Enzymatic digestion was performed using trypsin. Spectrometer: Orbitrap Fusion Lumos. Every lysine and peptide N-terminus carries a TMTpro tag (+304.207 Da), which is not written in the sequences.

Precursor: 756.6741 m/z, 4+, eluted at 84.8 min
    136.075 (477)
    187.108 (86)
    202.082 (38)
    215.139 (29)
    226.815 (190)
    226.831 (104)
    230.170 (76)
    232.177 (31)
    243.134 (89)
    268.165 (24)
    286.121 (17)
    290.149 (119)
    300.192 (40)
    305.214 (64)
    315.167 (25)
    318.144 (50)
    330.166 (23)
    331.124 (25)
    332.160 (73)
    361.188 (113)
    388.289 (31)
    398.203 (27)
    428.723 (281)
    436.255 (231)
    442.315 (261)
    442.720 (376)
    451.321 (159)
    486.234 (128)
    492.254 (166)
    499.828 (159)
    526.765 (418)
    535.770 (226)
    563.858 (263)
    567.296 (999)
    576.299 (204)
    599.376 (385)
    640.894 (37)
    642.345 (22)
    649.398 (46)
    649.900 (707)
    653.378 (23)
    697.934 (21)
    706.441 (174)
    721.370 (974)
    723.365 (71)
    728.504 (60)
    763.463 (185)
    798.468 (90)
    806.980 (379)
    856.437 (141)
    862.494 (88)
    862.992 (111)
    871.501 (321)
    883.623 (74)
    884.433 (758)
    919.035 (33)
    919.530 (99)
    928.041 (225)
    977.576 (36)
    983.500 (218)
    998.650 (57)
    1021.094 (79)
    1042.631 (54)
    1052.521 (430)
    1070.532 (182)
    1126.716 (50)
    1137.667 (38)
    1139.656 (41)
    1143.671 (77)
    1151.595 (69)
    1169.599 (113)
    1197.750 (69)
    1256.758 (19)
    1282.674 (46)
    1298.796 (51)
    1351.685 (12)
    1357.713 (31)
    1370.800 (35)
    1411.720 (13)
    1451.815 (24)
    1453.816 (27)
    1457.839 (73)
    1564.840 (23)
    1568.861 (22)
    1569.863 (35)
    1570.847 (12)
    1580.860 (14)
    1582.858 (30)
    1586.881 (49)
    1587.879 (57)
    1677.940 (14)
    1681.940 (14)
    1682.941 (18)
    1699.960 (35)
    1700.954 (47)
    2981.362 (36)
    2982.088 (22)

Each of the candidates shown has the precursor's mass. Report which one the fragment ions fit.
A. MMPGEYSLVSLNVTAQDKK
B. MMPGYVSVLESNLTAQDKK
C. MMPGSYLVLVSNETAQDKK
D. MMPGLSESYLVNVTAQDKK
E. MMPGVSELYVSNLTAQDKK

The answer is B, MMPGYVSVLESNLTAQDKK. Matched fragment ions of the b and y series: 14 for A, 26 for B, 14 for C, 14 for D and 18 for E.

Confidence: 99%
Annotation: 136.075 [Y immonium]; 187.108 [int VS]; 202.082 [int SN]; 215.139 [int LT]; 243.134 [int LE]; 286.121 [int MPG]; 300.192 [int SVL]; 305.214 [tag ion]; 315.167 [int SNL]; 318.144 [int PGY]; 330.166 [int LES]; 331.124 [int ESN]; 436.255 [b1]; 442.315 [y2++]; 451.321 [y1]; 499.828 [y3++]; 563.858 [y4++]; 567.296 [b2]; 599.376 [y5++]; 640.894 [y6-H2O++]; 649.900 [y6++]; 697.934 [y7-NH3++]; 706.441 [y7++]; 721.370 [b4]; 763.463 [y8++]; 798.468 [y9-NH3++]; 806.980 [y9++]; 856.437 [a5]; 862.494 [y10-H2O++]; 862.992 [y10-NH3++]; 871.501 [y10++]; 883.623 [y2]; 884.433 [b5]; 919.035 [y11-H2O++]; 919.530 [y11-NH3++]; 928.041 [y11++]; 977.576 [y12++]; 983.500 [b6]; 998.650 [y3]; 1021.094 [y13++]; 1052.521 [b7-H2O]; 1070.532 [b7]; 1126.716 [y4]; 1151.595 [b8-H2O]; 1169.599 [b8]; 1197.750 [y5]; 1298.796 [y6]; 1411.720 [b10]